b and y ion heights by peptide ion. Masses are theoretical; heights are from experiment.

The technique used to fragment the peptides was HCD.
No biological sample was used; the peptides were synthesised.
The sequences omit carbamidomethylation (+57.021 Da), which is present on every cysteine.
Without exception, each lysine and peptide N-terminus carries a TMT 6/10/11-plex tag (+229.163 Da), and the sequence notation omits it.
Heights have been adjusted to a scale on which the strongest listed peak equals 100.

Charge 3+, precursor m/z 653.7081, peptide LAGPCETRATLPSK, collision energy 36
280.684 (15.0) [y(3)²⁺]
337.226 (1.0) [y(4)²⁺]
343.254 (42.0) [b(1)]
376.276 (16.0) [y(1)]
414.291 (30.0) [b(2)]
463.308 (12.0) [y(2)]
471.313 (25.0) [b(3)]
501.319 (3.0) [y(7)²⁺]
551.843 (100.0) [y(8)²⁺]
557.797 (21.0) [b(8)²⁺]
560.361 (100.0) [y(3)]
568.366 (2.0) [b(4)]
593.316 (4.0) [b(9)²⁺]
616.364 (3.0) [y(9)²⁺]
643.840 (10.0) [b(10)²⁺]
673.445 (16.0) [y(4)]
696.379 (2.0) [y(10)²⁺]
700.382 (13.0) [b(11)²⁺]
728.396 (13.0) [b(5)]
744.906 (14.0) [y(11)²⁺]
748.908 (2.0) [b(12)²⁺]
773.416 (35.0) [y(12)²⁺]
774.492 (13.0) [y(5)]
792.424 (5.0) [b(13)²⁺]
808.935 (73.0) [y(13)²⁺]
845.529 (19.0) [y(6)]
857.439 (48.0) [b(6)]
958.487 (7.0) [b(7)]
1399.756 (5.0) [b(11)]

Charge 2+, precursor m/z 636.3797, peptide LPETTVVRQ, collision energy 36
147.076 (8.0) [y(1)]
303.178 (4.0) [y(2)]
343.254 (61.0) [b(1)]
402.246 (2.0) [y(3)]
501.314 (2.0) [y(4)]
563.345 (11.0) [b(8)²⁺]
569.350 (7.0) [b(3)]
602.362 (3.0) [y(5)]
670.397 (7.0) [b(4)]
703.410 (16.0) [y(6)]
771.445 (17.0) [b(5)]
832.452 (5.0) [y(7)]
870.513 (15.0) [b(6)]
929.505 (100.0) [y(8)]
969.582 (10.0) [b(7)]

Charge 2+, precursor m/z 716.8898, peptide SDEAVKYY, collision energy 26
317.202 (9.0) [b(1)]
432.229 (60.0) [b(2)]
544.821 (72.0) [b(6)²⁺]
561.272 (22.0) [b(3)]
626.353 (100.0) [b(7)²⁺]
632.309 (21.0) [b(4)]
702.402 (35.0) [y(3)]
731.377 (44.0) [b(5)]
801.471 (15.0) [y(4)]
872.508 (32.0) [y(5)]
1001.551 (71.0) [y(6)]
1116.578 (14.0) [y(7)]

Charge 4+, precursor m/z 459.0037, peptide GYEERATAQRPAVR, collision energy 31
175.119 (13.0) [y(1)]
221.642 (7.0) [y(4)²⁺]
274.187 (2.0) [y(2)]
287.192 (3.0) [b(1)]
299.693 (1.0) [y(5)²⁺]
345.224 (3.0) [y(3)]
363.722 (2.0) [y(6)²⁺]
375.892 (13.0) [y(10)³⁺]
399.241 (5.0) [y(7)²⁺]
418.906 (100.0) [y(11)³⁺]
432.724 (6.0) [b(5)²⁺]
442.277 (37.0) [y(4)]
449.764 (12.0) [y(8)²⁺]
450.255 (17.0) [b(2)]
464.579 (21.0) [b(10)³⁺]
468.243 (1.0) [b(6)²⁺]
485.283 (20.0) [y(9)²⁺]
518.767 (6.0) [b(7)²⁺]
520.609 (7.0) [b(12)³⁺]
553.632 (11.0) [b(13)³⁺]
554.285 (18.0) [b(8)²⁺]
579.298 (45.0) [b(3)]
618.315 (8.0) [b(9)²⁺]
708.340 (5.0) [b(4)]

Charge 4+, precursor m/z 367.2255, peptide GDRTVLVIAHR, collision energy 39
156.593 (8.0) [y(2)²⁺]
175.119 (67.0) [y(1)]
192.111 (4.0) [y(3)²⁺]
248.653 (1.0) [y(4)²⁺]
279.664 (21.0) [b(3)²⁺]
287.192 (1.0) [b(1)]
312.178 (29.0) [y(2)]
330.187 (42.0) [b(4)²⁺]
379.722 (77.0) [b(5)²⁺]
383.215 (81.0) [y(3)]
402.219 (8.0) [b(2)]
436.264 (100.0) [b(6)²⁺]
485.798 (21.0) [b(7)²⁺]
496.299 (30.0) [y(4)]
558.320 (2.0) [b(3)]
595.367 (4.0) [y(5)]
659.367 (1.0) [b(4)]
758.436 (9.0) [b(5)]
871.520 (11.0) [b(6)]

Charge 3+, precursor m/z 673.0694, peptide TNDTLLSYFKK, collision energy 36
331.218 (20.0) [b(1)]
376.276 (50.0) [y(1)]
440.805 (20.0) [y(3)²⁺]
445.261 (10.0) [b(2)]
522.336 (20.0) [y(4)²⁺]
560.288 (100.0) [b(3)]
565.852 (40.0) [y(5)²⁺]
622.394 (30.0) [y(6)²⁺]
661.335 (40.0) [b(4)]
678.936 (10.0) [y(7)²⁺]
729.460 (80.0) [y(8)²⁺]
733.534 (20.0) [y(2)]
774.419 (50.0) [b(5)]
786.974 (10.0) [y(9)²⁺]
821.466 (20.0) [b(10)²⁺]
843.995 (30.0) [y(10)²⁺]
880.602 (30.0) [y(3)]
887.504 (30.0) [b(6)]
974.536 (30.0) [b(7)]
1043.665 (20.0) [y(4)]
1130.697 (40.0) [y(5)]
1243.781 (20.0) [y(6)]

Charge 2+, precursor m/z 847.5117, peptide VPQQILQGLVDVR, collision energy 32
175.119 (10.0) [y(1)]
274.187 (100.0) [y(2)]
329.239 (96.0) [b(1)]
389.214 (3.0) [y(3)]
426.291 (1.0) [b(2)]
488.283 (1.0) [y(4)]
554.350 (3.0) [b(3)]
658.388 (6.0) [y(6)]
682.409 (5.0) [b(4)]
683.396 (15.0) [y(12)²⁺]
786.447 (4.0) [y(7)]
795.493 (6.0) [b(5)]
899.531 (7.0) [y(8)]
908.577 (4.0) [b(6)]
1012.615 (4.0) [y(9)]
1036.635 (3.0) [b(7)]
1140.674 (4.0) [y(10)]
1206.741 (2.0) [b(9)]
1268.732 (1.0) [y(11)]
1305.809 (2.0) [b(10)]
1365.785 (56.0) [y(12)]
1420.836 (18.0) [b(11)]
1519.905 (1.0) [b(12)]

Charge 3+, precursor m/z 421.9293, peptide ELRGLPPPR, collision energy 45
175.119 (95.0) [y(1)]
185.116 (3.0) [y(3)²⁺]
233.642 (5.0) [y(4)²⁺]
272.172 (33.0) [y(2)]
314.703 (56.0) [b(3)²⁺]
343.213 (100.0) [b(4)²⁺]
359.213 (78.0) [b(1)]
369.224 (62.0) [y(3)]
396.746 (1.0) [y(7)²⁺]
399.755 (83.0) [b(5)²⁺]
448.282 (8.0) [b(6)²⁺]
453.288 (7.0) [y(8)²⁺]
466.277 (66.0) [y(4)]
472.297 (30.0) [b(2)]
579.361 (4.0) [y(5)]
628.398 (3.0) [b(3)]
636.383 (18.0) [y(6)]
685.419 (4.0) [b(4)]
798.503 (1.0) [b(5)]

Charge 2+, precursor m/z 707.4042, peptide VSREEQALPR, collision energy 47
175.119 (100.0) [y(1)]
272.172 (78.5) [y(2)]
329.239 (55.7) [b(1)]
385.256 (11.4) [y(3)]
415.732 (50.6) [b(5)²⁺]
416.271 (20.3) [b(2)]
456.293 (13.9) [y(4)]
479.761 (69.6) [b(6)²⁺]
515.280 (30.4) [b(7)²⁺]
571.822 (12.7) [b(8)²⁺]
572.372 (12.7) [b(3)]
584.352 (32.9) [y(5)]
713.394 (22.8) [y(6)]
830.457 (39.2) [b(5)]
842.437 (12.7) [y(7)]
958.516 (27.9) [b(6)]
1029.553 (13.9) [b(7)]

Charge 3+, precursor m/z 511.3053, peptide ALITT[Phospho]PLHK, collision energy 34
257.171 (100.0) [y(2)²⁺]
301.207 (6.0) [b(1)]
313.713 (6.0) [y(3)²⁺]
362.239 (46.0) [y(4)²⁺]
376.276 (60.0) [y(1)]
414.291 (31.0) [b(2)]
513.335 (75.0) [y(2)]
527.375 (34.0) [b(3)]
626.419 (17.0) [y(3)]
628.423 (11.0) [b(4)]
723.471 (13.0) [y(4)]
1019.574 (4.0) [b(7)]

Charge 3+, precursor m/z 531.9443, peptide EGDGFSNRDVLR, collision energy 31
175.119 (3.0) [y(1)]
387.271 (2.0) [y(3)]
531.261 (5.0) [b(3)]
532.286 (100.0) [y(9)²⁺]
588.283 (2.0) [b(4)]
604.281 (5.0) [b(9)²⁺]
653.815 (3.0) [b(10)²⁺]
710.357 (4.0) [b(11)²⁺]
735.351 (1.0) [b(5)]

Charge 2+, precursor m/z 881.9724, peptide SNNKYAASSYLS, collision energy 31
219.134 (3.0) [y(2)]
317.202 (3.0) [b(1)]
431.245 (2.0) [b(2)]
545.288 (2.0) [b(3)]
568.827 (21.0) [b(6)²⁺]
604.345 (30.0) [b(7)²⁺]
647.861 (34.0) [b(8)²⁺]
691.377 (81.0) [b(9)²⁺]
772.909 (100.0) [b(10)²⁺]
829.451 (76.0) [b(11)²⁺]
902.546 (3.0) [b(4)]
1065.609 (3.0) [b(5)]
1136.646 (4.0) [b(6)]
1207.684 (4.0) [b(7)]
1218.657 (1.0) [y(9)]
1294.716 (2.0) [b(8)]
1332.700 (1.0) [y(10)]
1381.748 (3.0) [b(9)]
1446.743 (2.0) [y(11)]
1544.811 (1.0) [b(10)]

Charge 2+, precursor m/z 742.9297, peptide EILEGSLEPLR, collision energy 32
175.119 (70.0) [y(1)]
359.213 (59.0) [b(1)]
385.256 (100.0) [y(3)]
472.297 (40.0) [b(2)]
585.381 (23.0) [b(3)]
714.424 (46.0) [b(4)]
771.445 (49.0) [b(5)]
858.477 (22.0) [b(6)]
900.479 (20.0) [y(8)]
971.561 (12.0) [b(7)]
1013.563 (25.0) [y(9)]
1100.604 (61.0) [b(8)]
1126.647 (21.0) [y(10)]
1310.740 (5.0) [b(10)]